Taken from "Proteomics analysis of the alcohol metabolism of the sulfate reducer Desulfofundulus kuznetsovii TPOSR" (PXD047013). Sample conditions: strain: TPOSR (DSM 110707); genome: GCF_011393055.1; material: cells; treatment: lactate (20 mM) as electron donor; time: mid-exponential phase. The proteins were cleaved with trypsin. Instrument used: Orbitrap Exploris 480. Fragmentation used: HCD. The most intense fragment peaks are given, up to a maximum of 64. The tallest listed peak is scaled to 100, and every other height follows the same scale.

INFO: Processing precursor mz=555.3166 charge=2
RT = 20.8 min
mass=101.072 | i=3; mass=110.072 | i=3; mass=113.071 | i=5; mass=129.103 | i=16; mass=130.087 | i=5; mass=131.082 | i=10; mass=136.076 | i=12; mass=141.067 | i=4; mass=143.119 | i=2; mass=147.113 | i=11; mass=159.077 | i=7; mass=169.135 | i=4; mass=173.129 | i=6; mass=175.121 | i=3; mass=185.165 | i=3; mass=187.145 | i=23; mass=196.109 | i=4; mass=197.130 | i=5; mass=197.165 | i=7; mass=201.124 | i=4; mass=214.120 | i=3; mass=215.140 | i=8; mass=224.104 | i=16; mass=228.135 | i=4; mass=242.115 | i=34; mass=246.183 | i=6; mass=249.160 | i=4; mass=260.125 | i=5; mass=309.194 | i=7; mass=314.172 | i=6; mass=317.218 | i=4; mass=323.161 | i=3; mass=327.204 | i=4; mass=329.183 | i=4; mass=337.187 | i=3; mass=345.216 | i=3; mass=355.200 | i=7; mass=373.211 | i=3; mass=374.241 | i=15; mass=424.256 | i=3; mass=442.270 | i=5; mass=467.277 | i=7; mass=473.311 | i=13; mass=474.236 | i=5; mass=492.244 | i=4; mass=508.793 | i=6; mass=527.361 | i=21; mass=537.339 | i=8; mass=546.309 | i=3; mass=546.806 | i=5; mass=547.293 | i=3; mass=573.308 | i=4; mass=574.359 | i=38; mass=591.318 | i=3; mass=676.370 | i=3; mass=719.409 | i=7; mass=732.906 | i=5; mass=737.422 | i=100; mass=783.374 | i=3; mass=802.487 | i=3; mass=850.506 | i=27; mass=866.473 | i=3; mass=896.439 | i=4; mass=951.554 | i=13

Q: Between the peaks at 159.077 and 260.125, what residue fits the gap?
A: Observed difference: 101.048. Matching residue: threonine (T). Residue mass: 101.048.

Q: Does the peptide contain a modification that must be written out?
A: No modification to report.

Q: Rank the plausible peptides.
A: GTTLYTVGAVK
Estimated confidence: 0.99

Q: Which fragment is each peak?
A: y(7) (737.422); y(6) (574.359); b(3)-H2O (242.115); y(8) (850.506); int TL-CO (187.145); y(1)-H2O (129.103); y(4) (374.241); y(9) (951.554); y(5) (473.311); immonium Y (136.076); y(1) (147.113); a(2) (131.082); int TL (215.140); b(2) (159.077); y(9)-H2O²⁺ (467.277); y(7)-H2O (719.409); b(4)-H2O (355.200); int TV-CO (173.129); y(2) (246.183); b(3) (260.125); int TL-H2O (197.130); y(1)-NH3 (130.087); parent-NH3²⁺ (546.806); int VGAV (327.204); int VGA (228.135); b(2)-H2O (141.067); int TVGA (329.183); int TV (201.124); y(3) (317.218); a(4) (345.216); parent-H2O²⁺ (546.309); b(4) (373.211)

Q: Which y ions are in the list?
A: y1, y2, y3, y4, y5, y6, y7, y8 and y9.

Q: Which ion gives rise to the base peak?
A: m/z 737.422, ion y(7), the last 7 residues (YTVGAVK), charge 1+.

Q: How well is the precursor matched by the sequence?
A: The calculated m/z comes out at 555.3137, for an error of +5.2 ppm.